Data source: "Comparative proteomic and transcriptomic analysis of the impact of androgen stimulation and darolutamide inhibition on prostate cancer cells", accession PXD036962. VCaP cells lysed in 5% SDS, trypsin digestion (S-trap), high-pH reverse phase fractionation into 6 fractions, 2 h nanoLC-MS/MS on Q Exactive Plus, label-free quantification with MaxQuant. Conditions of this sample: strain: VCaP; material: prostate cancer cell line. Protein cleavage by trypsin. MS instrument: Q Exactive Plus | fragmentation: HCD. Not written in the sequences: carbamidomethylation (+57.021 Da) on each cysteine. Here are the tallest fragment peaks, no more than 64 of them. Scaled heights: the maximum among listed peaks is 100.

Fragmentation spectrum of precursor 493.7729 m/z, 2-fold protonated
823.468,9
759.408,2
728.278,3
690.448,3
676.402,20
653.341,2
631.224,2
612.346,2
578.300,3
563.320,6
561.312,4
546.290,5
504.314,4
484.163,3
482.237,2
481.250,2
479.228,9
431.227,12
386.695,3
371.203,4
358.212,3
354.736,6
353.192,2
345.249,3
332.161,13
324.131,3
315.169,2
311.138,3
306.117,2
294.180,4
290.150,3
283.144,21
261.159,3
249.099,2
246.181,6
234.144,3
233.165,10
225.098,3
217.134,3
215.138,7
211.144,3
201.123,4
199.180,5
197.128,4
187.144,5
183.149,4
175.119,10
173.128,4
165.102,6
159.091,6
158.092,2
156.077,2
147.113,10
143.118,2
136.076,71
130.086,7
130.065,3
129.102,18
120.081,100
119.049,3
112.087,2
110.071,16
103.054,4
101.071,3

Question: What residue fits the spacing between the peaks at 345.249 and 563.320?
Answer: Observed difference: 218.071. Matching residue: tryptophan (W) with dioxidation. Residue mass: 218.069.

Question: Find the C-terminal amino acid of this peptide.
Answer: K, that is, lysine.

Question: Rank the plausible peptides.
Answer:
  YFLW[Dioxidation]VVK	90%

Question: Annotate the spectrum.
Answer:
* 147.113 = y1
* 246.181 = y2
* 345.249 = y3
* 563.320 = y4
* 676.402 = y5
* 823.468 = y6
* 311.138 = b2
* 129.102 = y1-H2O
* 130.086 = y1-NH3
* 546.290 = y4-NH3
* 283.144 = a2
* 233.165 = int FL-CO
* 261.159 = int FL
* 332.161 = int LW[Dioxidation]
* 431.227 = int LW[Dioxidation]V
* 479.228 = int FLW[Dioxidation]
* 578.300 = int FLW[Dioxidation]V
* 120.081 = immonium F
* 136.076 = immonium Y
* 159.091 = immonium W

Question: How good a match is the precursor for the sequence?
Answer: +4.0 ppm, based on a calculated m/z of 493.7709.